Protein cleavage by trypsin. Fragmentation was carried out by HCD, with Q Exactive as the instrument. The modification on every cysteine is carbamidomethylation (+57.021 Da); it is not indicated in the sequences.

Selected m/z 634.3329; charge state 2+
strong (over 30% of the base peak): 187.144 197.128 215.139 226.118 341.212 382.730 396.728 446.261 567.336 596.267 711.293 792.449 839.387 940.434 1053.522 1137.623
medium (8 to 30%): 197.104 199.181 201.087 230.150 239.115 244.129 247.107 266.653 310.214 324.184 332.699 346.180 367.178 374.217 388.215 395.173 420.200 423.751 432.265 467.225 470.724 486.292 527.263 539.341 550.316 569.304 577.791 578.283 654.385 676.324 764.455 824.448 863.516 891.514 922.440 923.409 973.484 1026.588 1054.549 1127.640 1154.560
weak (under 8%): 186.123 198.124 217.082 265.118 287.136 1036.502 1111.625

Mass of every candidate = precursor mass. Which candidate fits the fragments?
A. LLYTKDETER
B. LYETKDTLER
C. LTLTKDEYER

Option: C; peptide: LTLTKDEYER.

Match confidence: 99%
Ion assignments:
  467.225 y3 +YER
  596.267 y4 +E
  711.293 y5 +D
  839.387 y6 +K
  420.200 y6^2+
  940.434 y7 +T
  470.724 y7^2+
  1053.522 y8 +L
  527.263 y8^2+
  1154.560 y9 +T
  577.791 y9^2+
  215.139 b2 +LT
  287.136 y2-NH3
  923.409 y7-NH3
  1036.502 y8-NH3
  197.128 b2-H2O
  310.214 b3-H2O
  654.385 b6-H2O
  187.144 a2
  230.150 internal-TK
  244.129 internal-KD